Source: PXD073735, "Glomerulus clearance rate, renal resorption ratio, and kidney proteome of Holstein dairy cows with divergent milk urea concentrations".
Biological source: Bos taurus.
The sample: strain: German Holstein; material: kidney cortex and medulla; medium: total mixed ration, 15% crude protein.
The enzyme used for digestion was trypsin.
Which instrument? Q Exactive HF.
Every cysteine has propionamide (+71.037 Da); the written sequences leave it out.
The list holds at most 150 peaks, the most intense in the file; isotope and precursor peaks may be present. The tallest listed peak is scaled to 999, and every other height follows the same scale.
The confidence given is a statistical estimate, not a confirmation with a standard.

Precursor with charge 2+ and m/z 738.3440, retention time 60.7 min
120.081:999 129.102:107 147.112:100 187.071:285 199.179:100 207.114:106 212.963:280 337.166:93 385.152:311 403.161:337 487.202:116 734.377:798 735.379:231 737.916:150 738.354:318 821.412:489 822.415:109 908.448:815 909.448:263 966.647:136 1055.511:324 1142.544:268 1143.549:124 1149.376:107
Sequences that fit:
* EGFSFSSPASAGGFK	secure, 99%
Chemical formula: C67H94N16O22 | Precursor mass error: +0.4 ppm | Intensity explained: 75% | From protein: Nuclear pore complex protein Nup153 (ranbp2, Q9TSZ8) | Residues: 357-371 | Neutral mass: 1474.673 Da
Marked peaks: 120.081 = imm(F), 129.102 = y1-H2O, 147.112 = y1, 187.071 = b2, 403.161 = b4-H2O, 734.377 = y8, 735.379 = y8 13C, 821.412 = y9, 822.415 = y9 13C, 908.448 = y10, 909.448 = y10 13C, 1055.511 = y11, 1142.544 = y12, 1143.549 = y12 13C